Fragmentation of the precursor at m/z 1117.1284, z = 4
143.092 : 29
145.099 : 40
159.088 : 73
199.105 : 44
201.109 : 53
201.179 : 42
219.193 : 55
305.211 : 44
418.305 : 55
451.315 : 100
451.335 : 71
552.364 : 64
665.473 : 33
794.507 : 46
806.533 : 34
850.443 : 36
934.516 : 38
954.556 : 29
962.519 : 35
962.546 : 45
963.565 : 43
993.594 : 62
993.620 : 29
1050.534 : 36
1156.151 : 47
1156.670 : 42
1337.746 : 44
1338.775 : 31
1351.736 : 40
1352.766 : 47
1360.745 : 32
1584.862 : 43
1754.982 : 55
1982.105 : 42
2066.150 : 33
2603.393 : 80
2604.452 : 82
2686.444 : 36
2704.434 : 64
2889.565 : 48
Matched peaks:
y1 +K[iTRAQ8plex]: 451.315
y2 +T: 552.364
y4 +EL: 794.507
y7 +GAA: 993.594
b1 +[iTRAQ8plex]-L: 418.305
b8: 1584.862
b10 +LG: 1754.982
b11^2 +L: 934.516
b12 +N: 1982.105
b15^2 +TLD: 1156.151
b17 +YE: 2603.393
b18^2 +V: 1351.736
b13-NH3: 2066.150
Call: [iTRAQ8plex]-LENK[iTRAQ8plex]NDFDLGLNTLDYEVWLGDVSIGAAELTK[iTRAQ8plex] (confidence 0.90)
Calculated mass: 4464.3832 Da; Precursor error: +22.7 ppm; Backbone bonds with an ion: 12 of 31; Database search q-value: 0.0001; Protein match: Water stress and hypersensitive response domain-containing protein (Ahy_A07g031510, A0A445C427); Protein's organism: Arachis hypogaea; Observed mass: 4464.484 Da; Residues the ladder does not order: E2-D8, L9-G10, T13-D15, Y16-E17, W19-I25, G26-A28, E29-L30

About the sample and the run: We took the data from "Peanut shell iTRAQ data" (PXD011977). The analysed material came from Arachis hypogaea. The peptides result from digestion with trypsin. Instrument = TripleTOF 5600.